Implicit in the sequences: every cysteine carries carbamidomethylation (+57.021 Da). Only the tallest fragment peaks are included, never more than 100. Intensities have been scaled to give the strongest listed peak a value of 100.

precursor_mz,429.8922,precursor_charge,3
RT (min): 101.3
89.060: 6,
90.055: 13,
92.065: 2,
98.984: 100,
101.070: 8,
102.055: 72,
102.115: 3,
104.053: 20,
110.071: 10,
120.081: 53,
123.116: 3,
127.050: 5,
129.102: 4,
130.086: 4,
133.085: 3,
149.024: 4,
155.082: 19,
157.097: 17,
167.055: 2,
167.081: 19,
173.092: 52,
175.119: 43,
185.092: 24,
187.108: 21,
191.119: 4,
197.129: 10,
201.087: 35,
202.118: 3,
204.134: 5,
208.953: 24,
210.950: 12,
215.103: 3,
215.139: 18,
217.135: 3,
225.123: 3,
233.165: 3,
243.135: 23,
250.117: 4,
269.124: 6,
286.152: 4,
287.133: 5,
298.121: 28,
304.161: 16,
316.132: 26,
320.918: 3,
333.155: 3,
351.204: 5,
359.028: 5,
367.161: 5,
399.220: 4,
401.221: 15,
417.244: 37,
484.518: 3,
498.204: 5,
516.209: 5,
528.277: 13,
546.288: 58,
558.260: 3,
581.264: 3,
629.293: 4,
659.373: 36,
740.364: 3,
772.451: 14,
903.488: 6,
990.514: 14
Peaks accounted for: y(1) +R at 175.119; y(2) +E at 304.161; y(3) +L at 417.244; y(4) +E at 546.288; y(5) +L at 659.373; y(6) +I at 772.451; y(7) +M at 903.488; y(8) +S at 990.514; b(2) +AE at 201.087; b(5) +PSM at 516.209; b(6) +I at 629.293; y(2)-H2O at 286.152; y(2)-NH3 at 287.133; y(4)-H2O at 528.277; b(4)-H2O at 367.161; b(5)-H2O at 498.204; a(2) at 173.092; PSM-H2O internal at 298.121; PSM internal at 316.132; immonium E at 102.055; immonium M at 104.053
Assignment: AEPSMILELER
Reliability: 99%
Modifications: none
Precursor mass error: +0.6 ppm
Share of listed intensity explained: 50%
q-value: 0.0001
Protein match: Small ribosomal subunit protein bS6 (rpsF, A0A0B2E843)
Protein positions: 67-77

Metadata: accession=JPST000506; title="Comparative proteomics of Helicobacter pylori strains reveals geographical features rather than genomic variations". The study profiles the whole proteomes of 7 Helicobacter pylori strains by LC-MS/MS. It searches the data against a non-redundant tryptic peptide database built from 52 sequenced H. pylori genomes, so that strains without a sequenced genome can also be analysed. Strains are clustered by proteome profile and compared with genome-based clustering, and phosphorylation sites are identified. Sample conditions: organism: Helicobacter pylori. Digest: trypsin.